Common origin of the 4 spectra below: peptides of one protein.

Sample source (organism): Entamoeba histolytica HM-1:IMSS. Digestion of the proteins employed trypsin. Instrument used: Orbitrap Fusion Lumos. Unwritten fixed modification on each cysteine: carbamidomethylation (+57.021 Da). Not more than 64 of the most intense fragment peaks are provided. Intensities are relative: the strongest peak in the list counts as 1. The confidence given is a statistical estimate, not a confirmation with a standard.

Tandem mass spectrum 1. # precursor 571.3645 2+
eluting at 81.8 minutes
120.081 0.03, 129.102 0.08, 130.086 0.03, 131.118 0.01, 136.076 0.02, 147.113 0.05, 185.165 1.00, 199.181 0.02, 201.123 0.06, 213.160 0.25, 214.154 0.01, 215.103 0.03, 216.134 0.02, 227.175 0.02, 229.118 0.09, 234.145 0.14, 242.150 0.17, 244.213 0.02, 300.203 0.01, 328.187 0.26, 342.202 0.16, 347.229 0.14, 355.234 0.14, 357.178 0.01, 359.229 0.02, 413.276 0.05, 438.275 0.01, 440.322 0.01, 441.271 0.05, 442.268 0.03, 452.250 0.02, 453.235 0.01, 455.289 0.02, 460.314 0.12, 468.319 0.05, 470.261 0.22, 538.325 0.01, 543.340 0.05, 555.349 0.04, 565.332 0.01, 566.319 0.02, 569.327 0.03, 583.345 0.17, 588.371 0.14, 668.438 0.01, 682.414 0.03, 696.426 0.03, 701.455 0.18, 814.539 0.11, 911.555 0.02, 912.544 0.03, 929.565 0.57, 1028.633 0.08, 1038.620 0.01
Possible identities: {"LVDLIQIISK": 0.99}
Explained peaks:
120.081 0.03 = unassigned, 129.102 0.08 = y1-H2O, 130.086 0.03 = y1-NH3, 131.118 0.01 = unassigned, 136.076 0.02 = unassigned, 147.113 0.05 = y1, 185.165 1.00 = a2, 199.181 0.02 = int. LI-CO, 201.123 0.06 = int. IS, 213.160 0.25 = b2, 214.154 0.01 = int. IQ-CO, 215.103 0.03 = int. VD, 216.134 0.02 = y2-H2O, 227.175 0.02 = int. LI, 229.118 0.09 = int. DL, 234.145 0.14 = y2, 242.150 0.17 = int. IQ, 244.213 0.02 = unassigned, 300.203 0.01 = unassigned, 328.187 0.26 = b3, 342.202 0.16 = int. DLI, 347.229 0.14 = y3, 355.234 0.14 = int. LIQ, 357.178 0.01 = unassigned, 359.229 0.02 = unassigned, 413.276 0.05 = a4, 438.275 0.01 = unassigned, 440.322 0.01 = unassigned, 441.271 0.05 = b4, 442.268 0.03 = int. QIIS, 452.250 0.02 = unassigned, 453.235 0.01 = unassigned, 455.289 0.02 = unassigned, 460.314 0.12 = y4, 468.319 0.05 = int. LIQI, 470.261 0.22 = int. DLIQ, 538.325 0.01 = unassigned, 543.340 0.05 = unassigned, 555.349 0.04 = unassigned, 565.332 0.01 = unassigned, 566.319 0.02 = unassigned, 569.327 0.03 = unassigned, 583.345 0.17 = unassigned, 588.371 0.14 = y5, 668.438 0.01 = unassigned, 682.414 0.03 = b6, 696.426 0.03 = unassigned, 701.455 0.18 = y6, 814.539 0.11 = y7, 911.555 0.02 = y8-H2O, 912.544 0.03 = y8-NH3, 929.565 0.57 = y8, 1028.633 0.08 = y9, 1038.620 0.01 = unassigned

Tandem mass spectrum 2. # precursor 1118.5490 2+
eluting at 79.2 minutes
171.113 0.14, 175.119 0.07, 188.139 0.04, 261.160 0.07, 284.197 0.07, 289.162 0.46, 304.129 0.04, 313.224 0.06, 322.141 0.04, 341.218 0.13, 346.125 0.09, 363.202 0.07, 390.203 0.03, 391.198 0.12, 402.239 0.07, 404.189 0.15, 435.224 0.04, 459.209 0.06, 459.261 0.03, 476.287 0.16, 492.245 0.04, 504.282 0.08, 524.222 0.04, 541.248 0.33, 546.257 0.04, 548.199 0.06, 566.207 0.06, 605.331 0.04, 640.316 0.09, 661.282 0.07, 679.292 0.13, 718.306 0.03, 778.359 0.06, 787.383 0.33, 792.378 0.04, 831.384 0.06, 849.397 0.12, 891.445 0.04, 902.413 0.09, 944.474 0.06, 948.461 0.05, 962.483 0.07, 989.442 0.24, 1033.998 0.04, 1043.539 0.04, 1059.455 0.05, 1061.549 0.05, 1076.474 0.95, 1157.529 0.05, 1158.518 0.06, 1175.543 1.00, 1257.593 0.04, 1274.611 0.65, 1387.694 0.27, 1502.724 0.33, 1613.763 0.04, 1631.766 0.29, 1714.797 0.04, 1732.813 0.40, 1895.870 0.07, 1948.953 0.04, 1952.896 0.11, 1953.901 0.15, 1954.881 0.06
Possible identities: {"GILGYTEDLVVSSDFVHDNR": 0.99}
Explained peaks:
171.113 0.14 = b2, 175.119 0.07 = y1, 188.139 0.04 = unassigned, 261.160 0.07 = unassigned, 284.197 0.07 = b3, 289.162 0.46 = y2, 304.129 0.04 = int. GYT-H2O, 313.224 0.06 = a4, 322.141 0.04 = int. GYT, 341.218 0.13 = b4, 346.125 0.09 = int. TED, 363.202 0.07 = unassigned, 390.203 0.03 = unassigned, 391.198 0.12 = unassigned, 402.239 0.07 = unassigned, 404.189 0.15 = y3, 435.224 0.04 = int. LGYT, 459.209 0.06 = int. TEDL, 459.261 0.03 = unassigned, 476.287 0.16 = a5, 492.245 0.04 = unassigned, 504.282 0.08 = b5, 524.222 0.04 = y4-NH3, 541.248 0.33 = y4, 546.257 0.04 = unassigned, 548.199 0.06 = unassigned, 566.207 0.06 = unassigned, 605.331 0.04 = b6, 640.316 0.09 = y5, 661.282 0.07 = unassigned, 679.292 0.13 = unassigned, 718.306 0.03 = unassigned, 778.359 0.06 = unassigned, 787.383 0.33 = y6, 792.378 0.04 = unassigned, 831.384 0.06 = b8-H2O, 849.397 0.12 = b8, 891.445 0.04 = unassigned, 902.413 0.09 = y7, 944.474 0.06 = b9-H2O, 948.461 0.05 = unassigned, 962.483 0.07 = b9, 989.442 0.24 = y8, 1033.998 0.04 = unassigned, 1043.539 0.04 = b10-H2O, 1059.455 0.05 = y9-NH3, 1061.549 0.05 = b10, 1076.474 0.95 = y9, 1157.529 0.05 = y10-H2O, 1158.518 0.06 = y10-NH3, 1175.543 1.00 = y10, 1257.593 0.04 = y11-NH3, 1274.611 0.65 = y11, 1387.694 0.27 = y12, 1502.724 0.33 = y13, 1613.763 0.04 = y14-H2O, 1631.766 0.29 = y14, 1714.797 0.04 = y15-H2O, 1732.813 0.40 = y15, 1895.870 0.07 = y16, 1948.953 0.04 = unassigned, 1952.896 0.11 = y17, 1953.901 0.15 = y17 M+1, 1954.881 0.06 = unassigned

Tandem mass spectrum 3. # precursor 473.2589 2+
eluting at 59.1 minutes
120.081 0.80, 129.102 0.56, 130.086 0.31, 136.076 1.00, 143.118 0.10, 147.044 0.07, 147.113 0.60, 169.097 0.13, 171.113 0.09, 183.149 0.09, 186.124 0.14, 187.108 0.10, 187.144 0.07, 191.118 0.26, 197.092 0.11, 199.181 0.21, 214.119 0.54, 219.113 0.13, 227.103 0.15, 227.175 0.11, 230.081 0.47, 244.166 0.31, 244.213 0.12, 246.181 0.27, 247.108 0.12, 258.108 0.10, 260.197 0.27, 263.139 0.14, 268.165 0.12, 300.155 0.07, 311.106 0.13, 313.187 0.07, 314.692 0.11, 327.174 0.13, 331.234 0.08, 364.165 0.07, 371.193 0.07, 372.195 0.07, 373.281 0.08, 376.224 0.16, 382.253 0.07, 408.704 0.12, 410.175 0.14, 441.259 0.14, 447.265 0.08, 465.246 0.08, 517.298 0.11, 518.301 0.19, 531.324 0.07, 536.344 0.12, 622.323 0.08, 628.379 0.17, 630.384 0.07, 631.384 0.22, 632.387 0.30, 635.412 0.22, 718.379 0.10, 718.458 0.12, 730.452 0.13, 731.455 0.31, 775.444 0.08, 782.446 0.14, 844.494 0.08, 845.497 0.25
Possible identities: {"YM[+15.9949]VYLLK": 0.99}
Explained peaks:
120.081 0.80 = unassigned, 129.102 0.56 = y1-H2O, 130.086 0.31 = y1-NH3, 136.076 1.00 = immonium Y, 143.118 0.10 = unassigned, 147.044 0.07 = unassigned, 147.113 0.60 = y1, 169.097 0.13 = unassigned, 171.113 0.09 = unassigned, 183.149 0.09 = unassigned, 186.124 0.14 = unassigned, 187.108 0.10 = unassigned, 187.144 0.07 = unassigned, 191.118 0.26 = unassigned, 197.092 0.11 = unassigned, 199.181 0.21 = unassigned, 214.119 0.54 = unassigned, 219.113 0.13 = unassigned, 227.103 0.15 = unassigned, 227.175 0.11 = unassigned, 230.081 0.47 = unassigned, 244.166 0.31 = unassigned, 244.213 0.12 = unassigned, 246.181 0.27 = unassigned, 247.108 0.12 = b2-CH4SO, 258.108 0.10 = unassigned, 260.197 0.27 = y2, 263.139 0.14 = unassigned, 268.165 0.12 = unassigned, 300.155 0.07 = unassigned, 311.106 0.13 = b2, 313.187 0.07 = unassigned, 314.692 0.11 = unassigned, 327.174 0.13 = unassigned, 331.234 0.08 = unassigned, 364.165 0.07 = unassigned, 371.193 0.07 = unassigned, 372.195 0.07 = unassigned, 373.281 0.08 = y3, 376.224 0.16 = int. VYL, 382.253 0.07 = unassigned, 408.704 0.12 = unassigned, 410.175 0.14 = b3, 441.259 0.14 = precursor-CH4SO 2+, 447.265 0.08 = unassigned, 465.246 0.08 = unassigned, 517.298 0.11 = unassigned, 518.301 0.19 = unassigned, 531.324 0.07 = unassigned, 536.344 0.12 = y4, 622.323 0.08 = b5-CH4SO, 628.379 0.17 = unassigned, 630.384 0.07 = unassigned, 631.384 0.22 = unassigned, 632.387 0.30 = unassigned, 635.412 0.22 = y5, 718.379 0.10 = unassigned, 718.458 0.12 = unassigned, 730.452 0.13 = unassigned, 731.455 0.31 = unassigned, 775.444 0.08 = unassigned, 782.446 0.14 = y6, 844.494 0.08 = unassigned, 845.497 0.25 = unassigned
Further peaks fit a co-eluting peptide: VNVLADALK [z=2] - 214.119 (b2), 313.187 (b3), 331.234 (y3), 517.298 (y5), 630.384 (y6)

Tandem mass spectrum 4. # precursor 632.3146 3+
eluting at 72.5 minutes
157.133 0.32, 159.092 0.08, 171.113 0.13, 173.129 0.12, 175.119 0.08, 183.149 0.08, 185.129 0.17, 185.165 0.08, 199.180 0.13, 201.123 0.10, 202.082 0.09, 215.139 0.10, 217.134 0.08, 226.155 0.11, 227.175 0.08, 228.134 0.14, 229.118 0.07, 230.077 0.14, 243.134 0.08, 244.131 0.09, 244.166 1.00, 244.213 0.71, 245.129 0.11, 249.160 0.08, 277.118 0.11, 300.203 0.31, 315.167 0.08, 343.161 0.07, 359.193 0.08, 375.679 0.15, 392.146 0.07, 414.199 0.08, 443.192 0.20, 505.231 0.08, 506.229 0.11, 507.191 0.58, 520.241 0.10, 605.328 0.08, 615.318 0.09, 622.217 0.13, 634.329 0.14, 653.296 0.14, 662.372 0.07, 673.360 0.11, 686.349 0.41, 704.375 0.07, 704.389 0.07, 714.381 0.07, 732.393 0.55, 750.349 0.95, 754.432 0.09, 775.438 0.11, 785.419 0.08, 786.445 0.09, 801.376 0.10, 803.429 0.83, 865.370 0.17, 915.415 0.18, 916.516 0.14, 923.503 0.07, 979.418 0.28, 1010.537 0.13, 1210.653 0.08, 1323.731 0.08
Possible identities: {"KDFELVAINDPFM[+15.9949]DPK": 0.99}
Explained peaks:
157.133 0.32 = int. AI-CO, 159.092 0.08 = unassigned, 171.113 0.13 = unassigned, 173.129 0.12 = unassigned, 175.119 0.08 = unassigned, 183.149 0.08 = unassigned, 185.129 0.17 = int. AI, 185.165 0.08 = unassigned, 199.180 0.13 = unassigned, 201.123 0.10 = unassigned, 202.082 0.09 = int. ND-CO, 215.139 0.10 = int. EL-CO, 217.134 0.08 = int. PF-CO, 226.155 0.11 = y2-H2O, 227.175 0.08 = unassigned, 228.134 0.14 = int. IN, 229.118 0.07 = unassigned, 230.077 0.14 = int. ND, 243.134 0.08 = int. EL, 244.131 0.09 = b2, 244.166 1.00 = y2, 244.213 0.71 = unassigned, 245.129 0.11 = int. PF, 249.160 0.08 = unassigned, 277.118 0.11 = int. FE, 300.203 0.31 = unassigned, 315.167 0.08 = unassigned, 343.161 0.07 = int. IND, 359.193 0.08 = y3, 375.679 0.15 = y6 2+, 392.146 0.07 = int. DFE, 414.199 0.08 = int. AIND, 443.192 0.20 = unassigned, 505.231 0.08 = int. DFEL, 506.229 0.11 = y4, 507.191 0.58 = int. DPFM[+15.9949], 520.241 0.10 = b4, 605.328 0.08 = unassigned, 615.318 0.09 = b5-H2O, 622.217 0.13 = unassigned, 634.329 0.14 = unassigned, 653.296 0.14 = y5, 662.372 0.07 = unassigned, 673.360 0.11 = unassigned, 686.349 0.41 = b12-H2O 2+, 704.375 0.07 = unassigned, 704.389 0.07 = unassigned, 714.381 0.07 = b6-H2O, 732.393 0.55 = b6, 750.349 0.95 = y6, 754.432 0.09 = unassigned, 775.438 0.11 = a7, 785.419 0.08 = b7-H2O, 786.445 0.09 = unassigned, 801.376 0.10 = y7-CH4SO, 803.429 0.83 = b7, 865.370 0.17 = y7, 915.415 0.18 = unassigned, 916.516 0.14 = b8, 923.503 0.07 = unassigned, 979.418 0.28 = y8, 1010.537 0.13 = unassigned, 1210.653 0.08 = unassigned, 1323.731 0.08 = unassigned
Further peaks fit a co-eluting peptide: GLNTALLTVSHIAVQEAR [z=3] - 171.113 (b2), 175.119 (y1), 673.360 (y6), 786.445 (y7), 923.503 (y8), 1010.537 (y9), 1210.653 (y11), 1323.731 (y12)

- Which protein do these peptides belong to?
  Glyceraldehyde-3-phosphate dehydrogenase (EHI_008200, C4LVR9).

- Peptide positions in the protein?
  KDFELVAINDPFMDPK (25-40), YMVYLLK (41-47), GILGYTEDLVVSSDFVHDNR (271-290), LVDLIQIISK (323-332).

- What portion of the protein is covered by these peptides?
  16% coverage, from 53 of 334 residues.